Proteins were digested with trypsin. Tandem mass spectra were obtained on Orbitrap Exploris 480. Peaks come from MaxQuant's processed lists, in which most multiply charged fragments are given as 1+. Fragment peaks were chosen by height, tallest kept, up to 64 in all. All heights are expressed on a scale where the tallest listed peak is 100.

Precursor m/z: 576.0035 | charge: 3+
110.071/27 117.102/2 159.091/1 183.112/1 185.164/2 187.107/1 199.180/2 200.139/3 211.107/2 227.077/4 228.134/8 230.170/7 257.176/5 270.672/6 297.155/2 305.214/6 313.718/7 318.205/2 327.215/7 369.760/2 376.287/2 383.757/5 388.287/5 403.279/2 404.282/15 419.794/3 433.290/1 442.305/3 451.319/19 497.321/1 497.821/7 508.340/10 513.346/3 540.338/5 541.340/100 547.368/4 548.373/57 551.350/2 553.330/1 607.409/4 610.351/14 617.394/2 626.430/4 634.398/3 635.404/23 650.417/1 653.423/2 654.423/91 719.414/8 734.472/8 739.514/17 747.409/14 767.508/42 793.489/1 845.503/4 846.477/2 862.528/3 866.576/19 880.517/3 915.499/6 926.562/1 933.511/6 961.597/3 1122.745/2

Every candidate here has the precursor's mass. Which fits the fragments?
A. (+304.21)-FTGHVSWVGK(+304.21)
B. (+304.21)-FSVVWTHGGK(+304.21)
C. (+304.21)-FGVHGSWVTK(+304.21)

A = (+304.21)-FTGHVSWVGK(+304.21).

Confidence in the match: 0.99
Identified fragments: 110.071 = immonium H, 159.091 = immonium W, 305.214 = cleaved tag, 451.319 = y1, 508.340 = y2, 553.330 = b2, 607.409 = y3, 610.351 = b3, 719.414 = a4, 747.409 = b4, 793.489 = y4, 846.477 = b5, 880.517 = y5, 915.499 = b6-H2O, 933.511 = b6